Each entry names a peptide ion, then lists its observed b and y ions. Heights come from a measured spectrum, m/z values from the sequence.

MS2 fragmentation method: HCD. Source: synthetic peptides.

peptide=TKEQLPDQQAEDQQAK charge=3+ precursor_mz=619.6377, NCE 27
(147.113, 110) <y1>;(218.150, 65) <y2>;(230.150, 147) <b2>;(346.208, 65) <y3>;(359.193, 55) <b3>;(359.672, 48) <y6++>;
(406.711, 47) <b7++>;(459.220, 61) <y8++>;(470.740, 202) <b8++>;(474.267, 115) <y4>;(487.251, 193) <b4>;(534.770, 259) <b9++>;
(570.288, 150) <b10++>;(589.294, 351) <y5>;(600.335, 849) <b5>;(629.289, 851) <y11++>;(685.831, 209) <y12++>;(718.337, 768) <y6>;
(789.374, 999) <y7>;(812.415, 186) <b7>;(917.432, 242) <y8>;(940.473, 173) <b8>

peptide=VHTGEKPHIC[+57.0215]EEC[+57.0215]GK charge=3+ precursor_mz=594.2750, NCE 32
(147.113, 43) <y1>;(204.134, 62) <y2>;(237.135, 642) <b2>;(338.182, 56) <b3>;(364.165, 115) <y3>;(448.186, 10) <y7++>;
(493.208, 42) <y4>;(500.272, 6) <b9++>;(516.716, 35) <y8++>;(524.246, 5) <b5>;(565.242, 92) <y9++>;(622.250, 34) <y5>;
(629.289, 94) <y10++>;(693.811, 24) <y11++>;(709.330, 10) <b12++>;(722.321, 246) <y12++>;(772.845, 999) <y13++>;(782.281, 213) <y6>;
(817.856, 21) <b14++>;(841.375, 33) <y14++>;(895.365, 147) <y7>;(1032.424, 57) <y8>;(1129.476, 337) <y9>

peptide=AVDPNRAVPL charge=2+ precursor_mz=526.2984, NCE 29
(132.102, 13) <y1>;(171.113, 98) <b2>;(229.155, 999) <y2>;(286.140, 50) <b3>;(327.172, 8) <b6++>;(328.223, 9) <y3>;
(362.690, 26) <b7++>;(383.732, 36) <y7++>;(412.225, 21) <b8++>;(460.751, 23) <b9++>;(653.337, 95) <b6>;(669.404, 6) <y6>;
(724.374, 100) <b7>;(766.457, 238) <y7>;(823.442, 846) <b8>;(881.484, 206) <y8>;(980.552, 4) <y9>

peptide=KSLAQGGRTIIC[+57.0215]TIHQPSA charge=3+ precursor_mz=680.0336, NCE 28
(177.087, 88) <y2>;(216.134, 40) <b2>;(274.140, 811) <y3>;(329.218, 35) <b3>;(402.198, 85) <y4>;(506.799, 47) <b10++>;
(539.257, 76) <y5>;(642.357, 46) <b7>;(693.880, 62) <b13++>;(750.422, 142) <b14++>;(755.893, 78) <y14++>;(818.951, 633) <b15++>;
(819.923, 126) <y15++>;(855.441, 121) <y16++>;(882.981, 999) <b16++>;(911.983, 90) <y17++>;(955.499, 235) <y18++>

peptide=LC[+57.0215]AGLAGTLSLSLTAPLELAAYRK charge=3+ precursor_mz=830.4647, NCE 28
(147.113, 30) <y1>;(274.122, 679) <b2>;(303.214, 33) <y2>;(345.159, 244) <b3>;(402.181, 322) <b4>;(466.277, 42) <y3>;
(515.265, 204) <b5>;(530.811, 200) <y9++>;(537.314, 79) <y4>;(566.330, 73) <y10++>;(586.302, 181) <b6>;(608.352, 93) <y5>;
(616.854, 45) <y11++>;(673.396, 30) <y12++>;(716.912, 87) <y13++>;(721.436, 90) <y6>;(744.371, 46) <b8>;(773.454, 84) <y14++>;
(816.970, 278) <y15++>;(850.478, 47) <y7>;(857.455, 44) <b9>;(873.512, 221) <y16++>;(924.035, 163) <y17++>;(952.546, 948) <y18++>;
(963.562, 46) <y8>;(988.065, 999) <y19++>;(1044.607, 166) <y20++>;(1060.615, 639) <y9>;(1073.118, 613) <y21++>;(1108.636, 899) <y22++>;
(1131.652, 265) <y10>;(1188.651, 60) <y23++>;(1232.700, 307) <y11>;(1345.784, 94) <y12>;(1432.816, 144) <y13>

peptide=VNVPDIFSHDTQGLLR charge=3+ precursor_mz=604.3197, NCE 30
(175.119, 33) <y1>;(214.119, 573) <b2>;(288.203, 13) <y2>;(313.187, 56) <b3>;(458.309, 27) <y4>;(470.254, 47) <y8++>;
(513.770, 41) <y9++>;(586.367, 18) <y5>;(587.304, 84) <y10++>;(643.846, 143) <y11++>;(687.415, 68) <y6>;(701.360, 128) <y12++>;
(749.886, 999) <y13++>;(785.419, 3) <b7>;(799.420, 152) <y14++>;(802.442, 102) <y7>;(856.442, 38) <y15++>;(939.501, 105) <y8>;
(1009.510, 4) <b9>;(1026.533, 147) <y9>;(1173.601, 82) <y10>;(1286.685, 9) <y11>;(1401.712, 12) <y12>;(1498.765, 9) <y13>

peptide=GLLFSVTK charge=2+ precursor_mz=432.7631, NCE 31
(147.113, 250) <y1>;(171.113, 399) <b2>;(248.160, 489) <y2>;(284.197, 96) <b3>;(347.229, 161) <y3>;(347.710, 26) <y6++>;
(434.261, 577) <y4>;(581.329, 999) <y5>;(694.413, 903) <y6>

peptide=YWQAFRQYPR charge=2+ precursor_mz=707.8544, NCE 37
(175.119, 933) <y1>;(272.172, 648) <y2>;(350.150, 999) <b2>;(360.201, 58) <y5++>;(433.735, 75) <y6++>;(435.235, 371) <y3>;
(469.254, 141) <y7++>;(478.208, 314) <b3>;(490.741, 36) <b7++>;(533.283, 181) <y8++>;(549.246, 158) <b4>;(563.294, 445) <y4>;
(626.323, 396) <y9++>;(696.314, 34) <b5>;(719.395, 41) <y5>;(852.415, 243) <b6>;(866.463, 40) <y6>;(937.500, 101) <y7>;
(980.474, 308) <b7>;(1065.559, 132) <y8>;(1143.537, 248) <b8>;(1240.590, 83) <b9>;(1251.638, 44) <y9>

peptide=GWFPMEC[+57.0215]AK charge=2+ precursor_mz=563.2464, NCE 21
(244.108, 611) <b2>;(368.162, 125) <y6++>;(378.181, 10) <y3>;(391.176, 228) <b3>;(441.696, 372) <y7++>;(735.316, 999) <y6>;
(882.385, 344) <y7>

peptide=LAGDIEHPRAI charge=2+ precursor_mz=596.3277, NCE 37
(185.128, 383) <b2>;(242.150, 66) <b3>;(297.180, 131) <y5++>;(357.177, 227) <b4>;(359.240, 80) <y3>;(456.293, 999) <y4>;
(504.267, 106) <y9++>;(539.786, 195) <y10++>;(593.352, 767) <y5>;(722.394, 644) <y6>;(835.478, 420) <y7>;(950.505, 125) <y8>;
(1007.527, 650) <y9>;(1078.564, 398) <y10>

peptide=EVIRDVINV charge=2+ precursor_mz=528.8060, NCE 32
(118.086, 268) <y1>;(229.118, 261) <b2>;(232.129, 537) <y2>;(307.169, 23) <b5++>;(342.202, 19) <b3>;(345.213, 20) <y3>;
(356.703, 33) <b6++>;(498.303, 53) <b4>;(613.330, 269) <b5>;(712.399, 860) <b6>;(715.410, 51) <y6>;(825.483, 999) <b7>;
(828.494, 248) <y7>;(927.562, 15) <y8>;(939.526, 393) <b8>

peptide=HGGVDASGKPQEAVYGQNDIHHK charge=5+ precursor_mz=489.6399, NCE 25
(147.113, 114) <y1>;(195.088, 104) <b2>;(233.606, 36) <b5++>;(252.109, 101) <b3>;(267.661, 34) <y4++>;(269.124, 58) <b6++>;
(284.172, 160) <y2>;(312.640, 27) <b7++>;(351.178, 494) <b4>;(371.181, 131) <y9+++>;(382.196, 25) <y6++>;(388.520, 35) <b12+++>;
(404.204, 20) <y10+++>;(421.231, 109) <y3>;(446.225, 51) <y7++>;(466.204, 999) <b5>;(474.736, 427) <y8++>;(517.754, 80) <b11++>;
(534.315, 70) <y4>;(537.242, 390) <b6>;(545.934, 165) <y14+++>;(556.268, 954) <y9++>;(561.269, 26) <b17+++>;(582.276, 357) <b12++>;
(588.632, 38) <y15+++>;(605.802, 332) <y10++>;(607.639, 265) <y16+++>;(617.794, 295) <b13++>;(624.274, 44) <b7>;(636.650, 708) <y17+++>;
(641.320, 137) <y11++>;(649.342, 74) <y5>;(660.329, 176) <y18+++>;(667.328, 66) <b14++>;(705.842, 39) <y12++>;(763.385, 127) <y6>;
(809.390, 65) <b9>;(818.397, 280) <y14++>;(891.443, 39) <y7>;(948.465, 169) <y8>;(1111.528, 78) <y9>